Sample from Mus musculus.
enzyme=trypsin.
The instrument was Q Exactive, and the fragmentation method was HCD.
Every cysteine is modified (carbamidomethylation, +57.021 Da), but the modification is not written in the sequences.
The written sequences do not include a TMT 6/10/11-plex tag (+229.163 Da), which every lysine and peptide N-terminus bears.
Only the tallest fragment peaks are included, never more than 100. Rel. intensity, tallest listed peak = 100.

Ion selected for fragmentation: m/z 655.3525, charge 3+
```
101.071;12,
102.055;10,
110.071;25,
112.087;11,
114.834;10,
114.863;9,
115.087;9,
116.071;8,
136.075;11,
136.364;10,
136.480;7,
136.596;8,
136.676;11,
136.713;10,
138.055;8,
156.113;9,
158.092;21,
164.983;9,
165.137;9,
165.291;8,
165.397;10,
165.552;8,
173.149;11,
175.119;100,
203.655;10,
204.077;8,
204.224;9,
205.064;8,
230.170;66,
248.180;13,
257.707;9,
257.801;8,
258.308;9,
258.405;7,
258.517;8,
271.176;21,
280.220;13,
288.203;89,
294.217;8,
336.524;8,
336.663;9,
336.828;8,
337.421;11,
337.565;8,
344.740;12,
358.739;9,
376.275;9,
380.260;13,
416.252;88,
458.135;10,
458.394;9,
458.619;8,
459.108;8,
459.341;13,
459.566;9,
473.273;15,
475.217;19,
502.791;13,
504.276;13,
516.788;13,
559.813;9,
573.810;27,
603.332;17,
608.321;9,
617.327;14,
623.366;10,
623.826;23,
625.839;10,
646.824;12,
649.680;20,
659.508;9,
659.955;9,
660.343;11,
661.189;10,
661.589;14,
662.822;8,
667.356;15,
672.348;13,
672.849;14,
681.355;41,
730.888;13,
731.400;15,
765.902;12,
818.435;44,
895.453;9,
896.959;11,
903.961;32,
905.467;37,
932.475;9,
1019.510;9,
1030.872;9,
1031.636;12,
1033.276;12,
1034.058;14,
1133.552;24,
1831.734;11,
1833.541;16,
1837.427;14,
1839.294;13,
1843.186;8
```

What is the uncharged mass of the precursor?
1963.036 Da, from (m/z − 1.00728) × 3.

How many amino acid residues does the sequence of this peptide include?
Its length is 13 residues.

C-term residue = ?
R = arginine.

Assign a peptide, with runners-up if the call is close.
#1 KEDNSNSQVSELR, 99%

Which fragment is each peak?
101.071 Q immonium
102.055 E immonium
112.087 R-NH3 immonium
158.092 y1-NH3
175.119 y1
230.170 tag ion
271.176 y2-NH3
288.203 y2
294.217 b1 2+
358.739 b2 2+
416.252 b3 2+
473.273 b4 2+
504.276 y4
516.788 b5 2+
573.810 b6 2+
608.321 b7-H2O 2+
617.327 b7 2+
649.680 prec-NH3 3+
672.348 b8-H2O 2+
672.849 b8-H2O 2+ 13C
681.355 b8 2+
730.888 b9 2+
731.400 y6
818.435 y7
932.475 y8
1019.510 y9
1133.552 y10

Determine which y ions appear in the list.
y1, y2, y4, y6, y7, y8, y9 and y10.

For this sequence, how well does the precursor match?
By calculation the m/z is 655.3532, which means an error of -1.0 ppm.

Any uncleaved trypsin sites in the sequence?
The chain stayed uncut after K1, which makes 1.

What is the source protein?
EF-hand calcium-binding domain-containing protein 14 (Efcab14, Q8BGQ6), residues 350 to 362.